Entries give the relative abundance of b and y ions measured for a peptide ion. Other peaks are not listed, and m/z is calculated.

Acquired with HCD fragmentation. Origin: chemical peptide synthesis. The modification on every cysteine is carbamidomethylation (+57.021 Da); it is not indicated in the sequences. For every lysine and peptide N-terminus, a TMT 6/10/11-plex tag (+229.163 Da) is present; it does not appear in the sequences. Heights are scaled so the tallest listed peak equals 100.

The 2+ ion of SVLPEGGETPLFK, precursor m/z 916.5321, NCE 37
317.20 [47] [b1]
376.28 [33] [y1]
416.27 [100] [b2]
523.34 [26] [y2]
529.35 [83] [b3]
626.41 [2] [b4]
636.43 [3] [y3]
652.36 [2] [y10^2+]
733.48 [46] [y4]
755.45 [7] [b5]
812.47 [3] [b6]
834.53 [9] [y5]
869.49 [2] [b7]
963.57 [1] [y6]
998.54 [5] [b8]
1020.59 [2] [y7]
1077.61 [7] [y8]
1099.58 [4] [b9]
1206.66 [2] [y9]
1303.71 [13] [y10]
1309.72 [1] [b11]
1416.79 [1] [y11]

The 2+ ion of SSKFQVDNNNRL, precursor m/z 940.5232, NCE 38
288.20 [4] [y2]
317.20 [10] [b1]
402.25 [5] [y3]
404.23 [6] [b2]
516.29 [3] [y4]
568.35 [3] [b6^2+]
625.86 [21] [b7^2+]
630.33 [100] [y5]
682.88 [7] [b8^2+]
738.91 [2] [y10^2+]
739.90 [7] [b9^2+]
745.36 [8] [y6]
761.49 [10] [b3]
782.43 [7] [y11^2+]
796.93 [8] [b10^2+]
844.43 [6] [y7]
874.98 [14] [b11^2+]
908.56 [8] [b4]
972.49 [6] [y8]
1036.62 [11] [b5]
1119.55 [6] [y9]
1135.69 [6] [b6]
1250.71 [34] [b7]
1364.76 [3] [b8]
1563.84 [2] [y11]
1592.84 [2] [b10]

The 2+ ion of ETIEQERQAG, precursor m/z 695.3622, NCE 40
147.08 [6] [y2]
275.14 [5] [y3]
359.21 [38] [b1]
431.24 [33] [y4]
460.26 [42] [b2]
558.30 [100] [b7^2+]
560.28 [6] [y5]
573.34 [47] [b3]
622.33 [11] [b8^2+]
657.85 [3] [b9^2+]
688.34 [27] [y6]
702.39 [64] [b4]
817.38 [17] [y7]
830.45 [32] [b5]
930.46 [19] [y8]
959.49 [32] [b6]
1031.51 [41] [y9]
1115.59 [26] [b7]

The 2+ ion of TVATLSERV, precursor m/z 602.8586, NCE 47
118.09 [5] [y1]
274.19 [43] [y2]
302.18 [7] [y5^2+]
331.22 [78] [b1]
403.23 [7] [y3]
430.29 [57] [b2]
490.26 [7] [y4]
501.32 [95] [b3]
544.32 [9] [b8^2+]
602.37 [100] [b4]
704.39 [6] [y6]
715.46 [21] [b5]
775.43 [25] [y7]
802.49 [11] [b6]
874.50 [8] [y8]

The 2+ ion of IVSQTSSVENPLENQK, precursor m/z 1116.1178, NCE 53
343.25 [100] [b1]
376.28 [14] [y1]
442.32 [44] [b2]
504.33 [3] [y2]
529.35 [18] [b3]
618.38 [3] [y3]
657.41 [12] [b4]
747.42 [1] [y4]
758.46 [7] [b5]
845.49 [4] [b6]
932.53 [3] [b7]

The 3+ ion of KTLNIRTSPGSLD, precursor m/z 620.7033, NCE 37
134.04 [20] [y1]
247.13 [38] [y2]
294.22 [17] [b1^2+]
334.16 [3] [y3]
344.74 [21] [b2^2+]
401.28 [21] [b3^2+]
458.31 [49] [b4^2+]
488.24 [26] [y5]
514.85 [16] [b5^2+]
575.27 [7] [y6]
587.43 [8] [b1]
592.90 [18] [b6^2+]
643.42 [5] [b7^2+]
686.94 [19] [b8^2+]
735.46 [6] [b9^2+]
763.97 [52] [b10^2+]
807.49 [100] [b11^2+]
832.42 [5] [y8]
1059.54 [12] [y10]
1172.63 [8] [y11]
1273.67 [9] [y12]

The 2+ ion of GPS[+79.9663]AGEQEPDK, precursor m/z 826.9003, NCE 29
287.19 [23] [b1]
376.28 [100] [y1]
551.24 [10] [b3]
588.36 [68] [y3]
717.40 [13] [y4]
808.34 [16] [b6]
845.46 [12] [y5]
1031.52 [21] [y7]
1065.45 [21] [b8]
1102.56 [30] [y8]
1277.52 [17] [b10]